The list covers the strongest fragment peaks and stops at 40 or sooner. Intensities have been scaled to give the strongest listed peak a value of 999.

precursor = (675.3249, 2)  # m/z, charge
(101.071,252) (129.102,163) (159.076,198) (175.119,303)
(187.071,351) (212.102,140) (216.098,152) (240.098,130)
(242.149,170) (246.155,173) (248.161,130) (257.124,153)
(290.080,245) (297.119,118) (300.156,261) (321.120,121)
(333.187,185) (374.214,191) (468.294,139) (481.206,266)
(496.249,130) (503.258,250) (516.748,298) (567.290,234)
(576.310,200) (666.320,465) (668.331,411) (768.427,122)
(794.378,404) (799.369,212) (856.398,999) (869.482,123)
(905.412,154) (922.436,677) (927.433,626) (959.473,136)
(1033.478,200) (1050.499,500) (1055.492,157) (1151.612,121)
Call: DAIQQQYEQAR [99%]
Chemical formula: C56H88N18O21
Monoisotopic mass: 1348.6371 Da
Error: -1.4 ppm
Cleavages seen: 9 of 10
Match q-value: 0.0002
Observed mass: 1348.635 Da
Ions assigned:
(101.071,252)[imm(Q)] (129.102,163)[unknown] (159.076,198)[a2] (175.119,303)[y1]
(187.071,351)[b2] (212.102,140)[unknown] (216.098,152)[unknown] (240.098,130)[unknown]
(242.149,170)[IQ internal] (246.155,173)[y2] (248.161,130)[unknown] (257.124,153)[QQ internal]
(290.080,245)[unknown] (297.119,118)[unknown] (300.156,261)[b3] (321.120,121)[unknown]
(333.187,185)[unknown] (374.214,191)[y3] (468.294,139)[unknown] (481.206,266)[unknown]
(496.249,130)[unknown] (503.258,250)[y4] (516.748,298)[y8-H2O++] (567.290,234)[unknown]
(576.310,200)[unknown] (666.320,465)[y5] (668.331,411)[unknown] (768.427,122)[unknown]
(794.378,404)[y6] (799.369,212)[unknown] (856.398,999)[unknown] (869.482,123)[unknown]
(905.412,154)[y7-NH3] (922.436,677)[y7] (927.433,626)[unknown] (959.473,136)[unknown]
(1033.478,200)[y8-NH3] (1050.499,500)[y8] (1055.492,157)[unknown] (1151.612,121)[unknown]

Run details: The enzyme used for digestion was trypsin. Fragmentation was carried out by HCD, with Q Exactive HF as the instrument.